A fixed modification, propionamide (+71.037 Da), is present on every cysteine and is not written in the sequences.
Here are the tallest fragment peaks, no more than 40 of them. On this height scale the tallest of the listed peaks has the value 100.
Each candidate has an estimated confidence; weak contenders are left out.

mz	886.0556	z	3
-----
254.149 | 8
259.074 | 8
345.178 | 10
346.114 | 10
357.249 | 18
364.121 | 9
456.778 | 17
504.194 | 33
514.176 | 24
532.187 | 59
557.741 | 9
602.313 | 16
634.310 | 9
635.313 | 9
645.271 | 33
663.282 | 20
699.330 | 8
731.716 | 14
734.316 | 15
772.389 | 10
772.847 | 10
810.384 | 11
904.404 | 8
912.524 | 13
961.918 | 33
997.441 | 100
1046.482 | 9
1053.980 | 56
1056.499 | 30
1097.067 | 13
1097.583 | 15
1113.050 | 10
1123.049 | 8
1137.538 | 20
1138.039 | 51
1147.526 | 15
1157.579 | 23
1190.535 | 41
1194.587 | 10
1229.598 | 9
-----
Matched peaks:
- 997.44: y18++
- 532.19: b4-H2O
- 1053.98: y19++
- 1190.54: y21++
- 961.92: y17++
- 645.27: b5-H2O
- 663.28: b5
- 734.32: b6
- 364.12: b3
- 557.74: y9++
- 904.40: y16++
- 259.07: b2-H2O
- 699.33: y6
Possible peptides:
* EM[Oxidation]SWIADTYASTIGHYDINAHAC | fairly high, 90%
Mods: oxidation on M2; Molecular formula: C115H166N30O39S2; Share of listed intensity explained: 49%; Bond coverage: 8 of 22; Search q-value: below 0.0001; Observed mass: 2655.145 Da; Termini: one end was not made by the enzyme

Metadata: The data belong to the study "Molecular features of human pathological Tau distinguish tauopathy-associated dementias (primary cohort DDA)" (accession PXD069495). Species of origin: Homo sapiens. The proteins were cleaved with trypsin. The mass spectrometer used for acquisition was timsTOF Pro.